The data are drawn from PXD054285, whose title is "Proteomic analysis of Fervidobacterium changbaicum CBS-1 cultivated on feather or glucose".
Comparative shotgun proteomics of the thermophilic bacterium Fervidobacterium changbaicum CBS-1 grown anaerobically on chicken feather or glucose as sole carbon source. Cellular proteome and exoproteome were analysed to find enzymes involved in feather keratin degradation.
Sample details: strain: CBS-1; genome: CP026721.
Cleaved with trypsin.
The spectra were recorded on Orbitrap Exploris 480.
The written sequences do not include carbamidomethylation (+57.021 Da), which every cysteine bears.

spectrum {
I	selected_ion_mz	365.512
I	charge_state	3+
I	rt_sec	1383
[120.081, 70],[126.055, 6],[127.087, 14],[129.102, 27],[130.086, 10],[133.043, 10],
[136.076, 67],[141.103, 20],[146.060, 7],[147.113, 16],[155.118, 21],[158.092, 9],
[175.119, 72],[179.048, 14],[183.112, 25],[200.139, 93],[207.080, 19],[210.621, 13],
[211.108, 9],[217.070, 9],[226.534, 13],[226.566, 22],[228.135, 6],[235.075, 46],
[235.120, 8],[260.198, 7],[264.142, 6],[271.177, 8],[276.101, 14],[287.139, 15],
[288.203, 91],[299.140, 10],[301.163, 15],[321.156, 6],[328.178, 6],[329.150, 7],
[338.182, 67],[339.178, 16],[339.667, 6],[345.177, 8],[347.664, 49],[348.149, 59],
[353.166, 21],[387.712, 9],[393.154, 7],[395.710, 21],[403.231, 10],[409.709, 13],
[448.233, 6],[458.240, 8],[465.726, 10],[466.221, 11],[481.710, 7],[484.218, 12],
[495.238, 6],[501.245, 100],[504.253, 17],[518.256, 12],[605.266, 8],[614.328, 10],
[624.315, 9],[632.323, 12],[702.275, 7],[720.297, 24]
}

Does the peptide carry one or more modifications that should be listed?
The answer is no.

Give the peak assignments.
175.12 -> y_1+, 288.20 -> y_2+, 403.23 -> y_3+, 518.26 -> y_4+, 504.25 -> y_8++, 301.16 -> b_3+, 448.23 -> b_4+, 158.09 -> y_1-NH3+, 271.18 -> y_2-NH3+, 495.24 -> y_8-H2O++, 120.08 -> immonium F

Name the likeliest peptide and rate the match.
1. SGRFEDDIR (confidence 99%)

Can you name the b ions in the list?
b3 and b4.

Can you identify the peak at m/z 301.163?
The peak at m/z 301.163 is assigned to b_3+, which represents the first 3 residues (SGR), charge 1+.